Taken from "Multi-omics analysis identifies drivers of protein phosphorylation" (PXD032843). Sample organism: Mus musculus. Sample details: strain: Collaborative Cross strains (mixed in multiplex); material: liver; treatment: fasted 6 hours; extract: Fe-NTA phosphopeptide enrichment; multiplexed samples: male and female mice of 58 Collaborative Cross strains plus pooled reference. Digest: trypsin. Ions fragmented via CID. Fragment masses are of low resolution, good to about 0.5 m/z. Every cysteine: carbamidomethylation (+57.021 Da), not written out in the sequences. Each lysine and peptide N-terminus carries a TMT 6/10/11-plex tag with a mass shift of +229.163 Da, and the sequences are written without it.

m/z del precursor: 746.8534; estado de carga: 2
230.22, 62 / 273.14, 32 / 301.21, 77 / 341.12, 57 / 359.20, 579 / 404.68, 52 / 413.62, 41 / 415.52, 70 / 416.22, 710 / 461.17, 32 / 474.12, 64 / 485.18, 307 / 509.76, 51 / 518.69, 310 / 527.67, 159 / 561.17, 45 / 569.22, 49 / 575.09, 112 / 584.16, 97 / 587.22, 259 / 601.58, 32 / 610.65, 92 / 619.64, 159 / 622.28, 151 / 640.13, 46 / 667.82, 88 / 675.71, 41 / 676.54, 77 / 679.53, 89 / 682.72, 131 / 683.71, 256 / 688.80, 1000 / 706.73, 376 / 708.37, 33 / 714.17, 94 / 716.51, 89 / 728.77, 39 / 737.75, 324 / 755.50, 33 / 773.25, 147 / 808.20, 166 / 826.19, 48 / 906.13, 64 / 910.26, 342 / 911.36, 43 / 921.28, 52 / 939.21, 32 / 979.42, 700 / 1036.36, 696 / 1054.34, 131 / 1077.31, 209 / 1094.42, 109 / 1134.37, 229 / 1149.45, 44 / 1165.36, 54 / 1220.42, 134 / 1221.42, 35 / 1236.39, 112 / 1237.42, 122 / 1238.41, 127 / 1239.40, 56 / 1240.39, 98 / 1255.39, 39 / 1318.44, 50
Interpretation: ADS(+79.97)HGELDLAR (prob. 99%)
Mods: phosphorylation on S3; Molecular formula: C56[13C]4H99N17[15N]O24P; Calculated monoisotopic mass: 1491.6922 Da; Precursor error: +0.0 ppm; Intensity explained: 61%; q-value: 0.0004
Assignments: 273.14 (a1+); 301.21 (b1+); 341.12 (y3-H2O+); 359.20 (y3+); 404.68 (b6-H3PO4++); 416.22 (b2+); 461.17 (b7-H3PO4++); 474.12 (y4+); 485.18 (b3-H3PO4+); 518.69 (b8-H3PO4++); 569.22 (y5-H2O+); 575.09 (b9-H3PO4++); 587.22 (y5+); 610.65 (b10-H3PO4++); 622.28 (b4-H3PO4+); 737.75 (p-H2O++); 773.25 (y7+); 808.20 (b6-H3PO4+); 906.13 (b6+); 910.26 (y8+); 911.36 (y8+ isotope); 921.28 (b7-H3PO4+); 979.42 (y9-H3PO4+); 1036.36 (b8-H3PO4+); 1077.31 (y9+); 1094.42 (y10-H3PO4+); 1134.37 (b8+); 1149.45 (b9-H3PO4+); 1220.42 (b10-H3PO4+); 1221.42 (b10-H3PO4+ isotope); 1318.44 (b10+)